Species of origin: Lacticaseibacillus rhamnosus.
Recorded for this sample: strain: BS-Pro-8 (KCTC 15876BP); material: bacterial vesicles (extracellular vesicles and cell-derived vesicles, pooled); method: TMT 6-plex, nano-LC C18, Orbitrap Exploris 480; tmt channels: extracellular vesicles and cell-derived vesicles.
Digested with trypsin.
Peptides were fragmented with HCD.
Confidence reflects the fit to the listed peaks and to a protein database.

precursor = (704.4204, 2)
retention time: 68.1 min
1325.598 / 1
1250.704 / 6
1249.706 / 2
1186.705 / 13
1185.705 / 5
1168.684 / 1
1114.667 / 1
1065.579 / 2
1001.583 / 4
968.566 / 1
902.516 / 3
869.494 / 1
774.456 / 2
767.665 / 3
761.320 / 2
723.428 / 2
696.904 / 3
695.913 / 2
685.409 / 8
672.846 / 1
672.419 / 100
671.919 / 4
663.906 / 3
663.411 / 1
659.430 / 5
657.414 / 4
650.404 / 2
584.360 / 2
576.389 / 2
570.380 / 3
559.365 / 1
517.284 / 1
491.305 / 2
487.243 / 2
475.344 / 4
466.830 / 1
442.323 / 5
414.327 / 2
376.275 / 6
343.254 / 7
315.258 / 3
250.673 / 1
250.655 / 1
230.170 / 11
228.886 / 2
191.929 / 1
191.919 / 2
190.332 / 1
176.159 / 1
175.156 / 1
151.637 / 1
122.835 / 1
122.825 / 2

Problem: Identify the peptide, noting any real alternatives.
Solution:
1. [TMT6plex]-LVQDM[Oxidation]TVK[TMT6plex]	confident

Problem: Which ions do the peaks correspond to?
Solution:
376.275 y(1)+
475.344 y(2)+
576.389 y(3)+
723.428 y(4)+
1065.579 y(7)+
343.254 b(1)+
442.323 b(2)+
570.380 b(3)+
685.409 b(4)+
559.365 y(3)-NH3+
659.430 y(4)-CH4SO+
774.456 y(5)-CH4SO+
902.516 y(6)-CH4SO+
1001.583 y(7)-CH4SO+
869.494 b(6)-CH4SO+
968.566 b(7)-CH4SO+
315.258 a(1)+
414.327 a(2)+
657.414 a(4)+
672.419 precursor-CH4SO++
230.170 whole tag